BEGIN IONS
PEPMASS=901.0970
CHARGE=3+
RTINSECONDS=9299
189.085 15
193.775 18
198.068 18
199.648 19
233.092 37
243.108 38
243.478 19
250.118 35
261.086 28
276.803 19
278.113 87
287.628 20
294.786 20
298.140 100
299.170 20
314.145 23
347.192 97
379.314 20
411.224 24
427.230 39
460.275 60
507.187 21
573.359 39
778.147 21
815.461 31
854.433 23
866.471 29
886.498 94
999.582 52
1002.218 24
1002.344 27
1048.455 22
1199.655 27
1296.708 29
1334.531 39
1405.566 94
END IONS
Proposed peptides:
1) YNYTFSHYEEAPAEIANQLIAEK - 90%
Modified residues: none | Monoisotopic mass: 2700.2708 Da | Share of listed intensity explained: 72% | From protein: Elongation factor G (fusA-2, Q8KG26) | Taxon: Chlorobaculum tepidum | Measured neutral mass: 2700.269 Da
Peak identities: y3 347.192 | y4 460.275 | y5 573.359 | y7 815.461 | y8 886.498 | y9 999.582 | y11 1199.655 | y12 1296.708 | b2 278.113 | b10 1334.531 | b11 1405.566 | b2-NH3 261.086 | a2 250.118 | internal-NQ 243.108 | internal-EAP 298.140 | internal-IAN 299.170 | internal-ANQ 314.145 | internal-PAEI 411.224 | internal-IANQ 427.230

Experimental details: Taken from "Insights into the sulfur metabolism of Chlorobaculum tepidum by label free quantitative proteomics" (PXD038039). Source species: Chlorobaculum tepidum TLS. Recorded for this sample: material: whole cell lysate; time: 40 hours post incubation. Protein cleavage by trypsin. The experiment used HCD for fragmentation.